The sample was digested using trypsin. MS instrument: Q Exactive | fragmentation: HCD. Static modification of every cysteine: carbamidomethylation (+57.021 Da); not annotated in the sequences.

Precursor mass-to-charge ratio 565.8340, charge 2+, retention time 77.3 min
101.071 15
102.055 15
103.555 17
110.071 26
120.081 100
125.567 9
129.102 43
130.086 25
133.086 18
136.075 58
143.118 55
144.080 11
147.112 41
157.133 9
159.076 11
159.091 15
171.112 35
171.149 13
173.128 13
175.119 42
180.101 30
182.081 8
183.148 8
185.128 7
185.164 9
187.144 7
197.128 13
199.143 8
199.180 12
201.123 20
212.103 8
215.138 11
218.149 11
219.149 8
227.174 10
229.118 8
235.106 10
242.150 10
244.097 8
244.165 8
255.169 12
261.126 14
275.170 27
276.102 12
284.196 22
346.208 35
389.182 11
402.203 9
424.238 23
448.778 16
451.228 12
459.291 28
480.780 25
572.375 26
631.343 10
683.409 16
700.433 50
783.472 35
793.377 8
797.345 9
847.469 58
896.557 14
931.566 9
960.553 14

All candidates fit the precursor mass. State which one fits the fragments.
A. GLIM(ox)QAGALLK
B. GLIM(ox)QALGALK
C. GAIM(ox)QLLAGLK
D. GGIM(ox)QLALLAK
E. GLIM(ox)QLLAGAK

Candidate E: GLIM(ox)QLLAGAK.

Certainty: 0.99
Annotation:
147.11 y1
218.15 y2
275.17 y3
346.21 y4
459.29 y5
572.38 y6
700.43 y7
847.47 y8
424.24 y8 2+
960.55 y9
480.78 y9 2+
171.11 b2
284.20 b3
129.10 y1-H2O
130.09 y1-NH3
201.12 y2-NH3
683.41 y7-NH3
783.47 y8-CH4SO
896.56 y9-CH4SO
448.78 y9-CH4SO 2+
143.12 a2
242.15 internal LAG
389.18 internal IM(ox)Q
101.07 Q immonium